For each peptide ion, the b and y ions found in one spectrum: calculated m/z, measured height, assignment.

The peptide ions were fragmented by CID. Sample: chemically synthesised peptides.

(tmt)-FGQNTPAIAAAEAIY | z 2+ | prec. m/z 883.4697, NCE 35
676.362|20 b4; 708.356|40 y7; 777.409|60 b5
874.462|60 b6; 989.530|20 y10; 1058.583|100 b8
1129.620|60 b9; 1200.657|40 b10

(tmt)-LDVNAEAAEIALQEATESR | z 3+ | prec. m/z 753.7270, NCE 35
262.151|52 y2; 343.254|15 b1; 391.194|37 y3
458.281|11 b2; 467.235|7 y8²⁺; 492.241|100 y4
502.754|7 y9²⁺; 557.350|19 b3; 559.296|7 y10²⁺
563.278|56 y5; 623.817|11 y11²⁺; 659.336|19 y12²⁺
671.393|26 b4; 692.321|81 y6; 694.854|19 y13²⁺
742.430|74 b5; 759.376|7 y14²⁺; 820.380|70 y7
851.916|15 y16²⁺; 871.472|26 b6; 901.450|15 y17²⁺
933.464|41 y8; 942.509|41 b7; 958.963|19 y18²⁺
1004.501|33 y9; 1013.547|22 b8; 1117.585|7 y10
1142.589|30 b9; 1255.673|26 b10; 1326.710|11 b11
1439.794|19 b12

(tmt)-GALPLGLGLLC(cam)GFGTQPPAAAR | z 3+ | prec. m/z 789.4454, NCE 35
243.145|2 y5²⁺; 246.156|1 y2; 317.193|2 y3
358.229|2 b2; 471.313|17 b3; 485.283|2 y5
536.780|2 y11²⁺; 568.366|14 b4; 582.336|100 y6
616.796|1 y12²⁺; 673.338|3 y13²⁺; 681.450|14 b5
710.394|11 y7; 729.880|3 y14²⁺; 738.471|7 b6
758.390|11 y15²⁺; 811.442|6 y8; 814.932|3 y16²⁺
851.555|9 b7; 868.464|8 y9; 899.985|2 y18²⁺
908.577|5 b8; 948.512|2 y19²⁺; 1015.532|2 y10
1021.661|7 b9; 1040.572|1 y21²⁺; 1072.553|3 y11
1134.745|12 b10; 1232.584|3 y12; 1294.775|5 b11
1351.797|1 b12; 1498.865|1 b13; 1784.993|2 b16

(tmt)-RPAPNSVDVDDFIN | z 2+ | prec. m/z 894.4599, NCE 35
386.271|4 b1; 476.282|1 b7²⁺; 533.796|31 b8²⁺
554.361|2 b3; 583.330|4 b9²⁺; 640.843|42 b10²⁺
698.357|100 b11²⁺; 722.336|2 y6; 765.457|2 b5
771.891|51 b12²⁺; 828.433|50 b13²⁺; 837.362|4 y7
951.557|3 b7; 1066.584|13 b8; 1165.653|2 b9
1280.680|2 b10; 1395.707|2 b11; 1402.649|2 y13
1542.775|3 b12

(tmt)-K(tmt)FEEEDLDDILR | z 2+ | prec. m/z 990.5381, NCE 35
288.203|1 y2; 401.287|42 y3; 516.314|65 y4
559.272|3 y9²⁺; 587.428|21 b1; 618.829|14 b6²⁺
631.341|5 y5; 675.371|3 b7²⁺; 732.885|11 b8²⁺
734.497|10 b2; 744.425|90 y6; 790.398|22 b9²⁺
846.940|18 b10²⁺; 859.452|17 y7; 863.539|26 b3
903.482|14 b11²⁺; 992.582|2 b4; 1117.537|13 y9
1121.624|19 b5; 1236.651|100 b6; 1246.580|7 y10
1349.735|6 b7; 1393.648|18 y11; 1464.762|64 b8
1579.789|47 b9; 1692.873|6 b10; 1805.957|13 b11

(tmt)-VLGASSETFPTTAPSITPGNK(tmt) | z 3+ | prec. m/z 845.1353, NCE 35
322.700|2 y4²⁺; 373.224|3 y5²⁺; 376.276|9 y1
429.766|2 y6²⁺; 473.282|3 y7²⁺; 490.319|3 y2
499.344|2 b3; 521.808|35 y8²⁺; 547.340|5 y3
557.327|6 y9²⁺; 570.381|3 b4; 607.851|3 y10²⁺
644.393|64 y4; 657.413|2 b5; 706.901|26 y12²⁺
744.445|8 b6; 745.441|47 y5; 780.435|9 y13²⁺
830.959|11 y14²⁺; 858.525|6 y6; 873.488|3 b7
895.480|26 y15²⁺; 945.557|35 y7; 974.536|9 b8
982.512|3 y17²⁺; 1042.609|100 y8; 1103.084|3 y20²⁺
1113.646|8 y9; 1121.604|50 b9; 1214.694|3 y10
1319.704|3 b11; 1412.795|5 y12; 1420.752|5 b12
1491.789|20 b13

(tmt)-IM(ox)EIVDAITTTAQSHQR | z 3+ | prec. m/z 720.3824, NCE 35
303.178|41 y2; 343.254|29 b1; 363.686|6 y6²⁺
414.210|12 y7²⁺; 440.236|29 y3; 464.733|24 y8²⁺
490.290|24 b2; 515.257|35 y9²⁺; 527.268|65 y4
571.799|24 y10²⁺; 607.318|65 y11²⁺; 619.332|47 b3
655.327|100 y5; 664.831|12 y12²⁺; 726.364|59 y6
732.416|65 b4; 770.908|18 y14²⁺; 827.412|88 y7
831.485|35 b5; 835.429|35 y15²⁺; 908.947|41 y16²⁺
928.460|94 y8; 946.512|53 b6; 993.014|29 b16²⁺
1017.549|88 b7; 1029.507|94 y9; 1130.633|47 b8
1142.591|12 y10; 1213.628|6 y11; 1231.681|12 b9

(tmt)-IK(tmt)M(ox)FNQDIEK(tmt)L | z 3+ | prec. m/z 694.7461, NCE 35
489.360|29 y2; 618.402|43 y3; 676.376|100 b7²⁺
731.486|57 y4; 732.918|29 b8²⁺; 797.439|14 b9²⁺
846.513|14 y5; 870.492|14 y10²⁺

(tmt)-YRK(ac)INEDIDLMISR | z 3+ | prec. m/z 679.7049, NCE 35
262.151|2 y2; 275.171|1 b2²⁺; 360.224|3 b3²⁺
367.697|2 y6²⁺; 375.235|3 y3; 393.234|2 b1
416.766|5 b4²⁺; 424.239|2 y7²⁺; 473.787|12 b5²⁺
481.752|2 y8²⁺; 506.276|11 y4; 538.309|19 b6²⁺
546.274|6 y9²⁺; 549.335|10 b2; 595.822|100 b7²⁺
603.295|3 y10²⁺; 619.360|62 y5; 652.364|58 b8²⁺
709.878|74 b9²⁺; 719.440|3 b3; 734.387|15 y6
744.890|6 y12²⁺; 766.420|40 b10²⁺; 822.941|7 y13²⁺
831.940|19 b11²⁺; 832.524|22 b4; 847.471|42 y7
888.482|9 b12²⁺; 931.998|29 b13²⁺; 946.567|4 b5
962.498|14 y8; 1075.610|1 b6; 1091.540|5 y9
1190.637|3 b7; 1205.583|4 y10; 1318.667|1 y11
1418.748|1 b9